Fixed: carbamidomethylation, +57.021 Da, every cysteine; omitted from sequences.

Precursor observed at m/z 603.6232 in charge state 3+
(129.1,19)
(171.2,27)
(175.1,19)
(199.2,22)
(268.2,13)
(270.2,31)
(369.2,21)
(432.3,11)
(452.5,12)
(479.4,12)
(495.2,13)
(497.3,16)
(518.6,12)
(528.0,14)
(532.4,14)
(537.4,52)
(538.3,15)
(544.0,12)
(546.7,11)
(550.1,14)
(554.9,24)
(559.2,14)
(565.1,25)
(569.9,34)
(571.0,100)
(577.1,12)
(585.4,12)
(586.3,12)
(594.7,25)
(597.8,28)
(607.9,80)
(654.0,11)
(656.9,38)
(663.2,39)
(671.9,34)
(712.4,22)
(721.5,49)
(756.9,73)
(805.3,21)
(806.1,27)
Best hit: TPAVQPQHSHES[Phospho]VRR
Confidence: 70%
Runners-up: TPAVQPQHS[Phospho]HESVRR (prob. 30%)
Observed mass: 1807.848 Da
Peak assignments, taking the likeliest candidate:
mz,ion
171.2,a2
175.1,y1
199.2,b2
270.2,b3
369.2,b4
432.3,y6++ or y10-H2O+++
479.4,b5-H2O
497.3,b5
571.0,p-H3PO4+++
607.9,y10-H3PO4++
656.9,y10++
671.9,y11-H3PO4++
756.9,y13-H3PO4++
806.1,y13++

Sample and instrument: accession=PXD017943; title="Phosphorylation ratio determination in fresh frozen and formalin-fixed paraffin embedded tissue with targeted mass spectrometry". The sample material stems from Homo sapiens. Experimental condition: material: fresh frozen brain tissue; clinical group: glioblastoma multiforme. The spectra were recorded on Orbitrap Fusion Lumos. MS2 resolution: low (0.5 m/z tolerance).